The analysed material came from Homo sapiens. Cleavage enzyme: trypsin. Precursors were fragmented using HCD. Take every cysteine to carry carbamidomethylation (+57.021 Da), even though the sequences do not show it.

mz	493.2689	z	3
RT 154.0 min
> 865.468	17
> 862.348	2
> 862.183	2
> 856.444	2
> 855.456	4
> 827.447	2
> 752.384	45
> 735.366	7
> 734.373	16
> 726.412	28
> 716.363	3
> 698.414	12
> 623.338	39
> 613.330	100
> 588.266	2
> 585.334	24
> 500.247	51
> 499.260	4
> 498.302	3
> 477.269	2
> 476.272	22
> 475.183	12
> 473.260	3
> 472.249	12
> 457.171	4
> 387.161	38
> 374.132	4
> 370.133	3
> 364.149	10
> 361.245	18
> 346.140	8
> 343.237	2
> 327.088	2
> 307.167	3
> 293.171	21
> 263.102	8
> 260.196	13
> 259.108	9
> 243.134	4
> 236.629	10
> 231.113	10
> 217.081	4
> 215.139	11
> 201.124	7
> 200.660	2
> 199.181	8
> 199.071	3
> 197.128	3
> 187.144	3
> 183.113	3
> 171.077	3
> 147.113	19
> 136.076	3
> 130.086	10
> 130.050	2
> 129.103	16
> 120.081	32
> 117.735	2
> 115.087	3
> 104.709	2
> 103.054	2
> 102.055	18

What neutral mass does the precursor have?
1476.785 Da, i.e. (m/z − 1.00728) × 3.

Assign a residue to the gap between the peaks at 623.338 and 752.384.
The separation is 129.046, consistent with glutamate (E) at residue mass 129.043.

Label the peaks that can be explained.
102.055: immonium E, 120.081: immonium F, 129.103: y1-H2O, 130.086: y1-NH3, 147.113: y1, 187.144: TL-CO internal, 197.128: TL-H2O internal, 199.071: DT-H2O internal, 215.139: TL internal, 217.081: DT internal, 243.134: IE internal, 260.196: y2, 263.102: FD internal, 307.167: b5 2+, 343.237: y3-H2O, 346.140: FDT-H2O internal, 361.245: y3, 364.149: FDT internal, 370.133: b3-NH3, 387.161: b3, 472.249: a4, 476.272: y4, 498.302: DRIL internal, 500.247: b4, 585.334: a5, 613.330: b5, 623.338: y5, 698.414: a6, 726.412: b6, 734.373: y6-H2O, 752.384: y6, 855.456: b7, 865.468: y7

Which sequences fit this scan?
1. DDRILIEFDTLK (near certain)

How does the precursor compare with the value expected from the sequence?
Calculation gives m/z 493.2681, hence an error of +1.7 ppm.

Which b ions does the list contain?
b3, b4, b5, b6 and b7.

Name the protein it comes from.
Protein mono-ADP-ribosyltransferase PARP14 (PARP14, Q460N5), residues 419 to 430.

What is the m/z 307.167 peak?
For m/z 307.167, the assignment is b5 2+: the first 5 residues (DDRIL), charge 2+.